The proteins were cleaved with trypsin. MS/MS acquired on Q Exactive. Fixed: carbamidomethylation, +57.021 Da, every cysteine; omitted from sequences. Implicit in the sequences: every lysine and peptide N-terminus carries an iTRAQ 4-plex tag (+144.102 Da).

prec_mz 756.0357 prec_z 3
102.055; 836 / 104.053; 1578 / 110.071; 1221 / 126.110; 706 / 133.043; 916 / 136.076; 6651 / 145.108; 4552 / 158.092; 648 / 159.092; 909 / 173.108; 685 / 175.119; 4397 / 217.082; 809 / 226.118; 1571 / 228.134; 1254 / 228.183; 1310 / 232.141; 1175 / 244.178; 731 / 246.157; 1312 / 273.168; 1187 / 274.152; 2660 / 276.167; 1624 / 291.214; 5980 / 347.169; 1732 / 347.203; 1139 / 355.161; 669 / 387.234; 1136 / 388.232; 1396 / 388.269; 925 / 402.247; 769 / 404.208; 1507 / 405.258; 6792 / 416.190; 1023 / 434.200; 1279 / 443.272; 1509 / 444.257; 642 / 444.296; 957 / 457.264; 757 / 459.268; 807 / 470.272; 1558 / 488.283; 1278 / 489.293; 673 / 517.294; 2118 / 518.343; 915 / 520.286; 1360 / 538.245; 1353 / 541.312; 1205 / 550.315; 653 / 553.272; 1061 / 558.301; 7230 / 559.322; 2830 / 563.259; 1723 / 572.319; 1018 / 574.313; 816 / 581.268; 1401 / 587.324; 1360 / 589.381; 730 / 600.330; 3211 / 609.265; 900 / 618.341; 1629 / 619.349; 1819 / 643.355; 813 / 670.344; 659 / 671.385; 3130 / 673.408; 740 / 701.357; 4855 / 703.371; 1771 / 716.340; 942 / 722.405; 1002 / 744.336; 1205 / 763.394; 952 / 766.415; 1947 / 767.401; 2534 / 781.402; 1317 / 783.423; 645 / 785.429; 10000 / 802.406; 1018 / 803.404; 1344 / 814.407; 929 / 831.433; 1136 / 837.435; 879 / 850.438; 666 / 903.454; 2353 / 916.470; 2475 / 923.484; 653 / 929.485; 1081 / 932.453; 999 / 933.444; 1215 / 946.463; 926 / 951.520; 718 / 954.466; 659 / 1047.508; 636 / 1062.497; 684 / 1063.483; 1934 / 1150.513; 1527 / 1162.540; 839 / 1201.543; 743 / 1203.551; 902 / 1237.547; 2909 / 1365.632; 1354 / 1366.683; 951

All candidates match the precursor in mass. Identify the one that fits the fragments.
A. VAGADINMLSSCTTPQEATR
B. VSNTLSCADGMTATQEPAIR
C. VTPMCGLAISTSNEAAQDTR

Answer: A, VAGADINMLSSCTTPQEATR. Count the b and y ions that match: 15 for A, 2 for B and 4 for C.

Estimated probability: 0.99
Peak assignments: immonium E (102.055), immonium M (104.053), immonium C(cam) (133.043), cleaved tag (145.108), y1-NH3 (158.092), y1 (175.119), b1 (244.178), y2 (276.167), y3 (347.203), internal PQE (355.161), b4 (443.272), b5 (558.301), b6 (671.385), y6 (701.357), b7 (785.429), y7 (802.406), y8 (903.454), b8 (916.470), y9 (1063.483), y10 (1150.513), y11 (1237.547)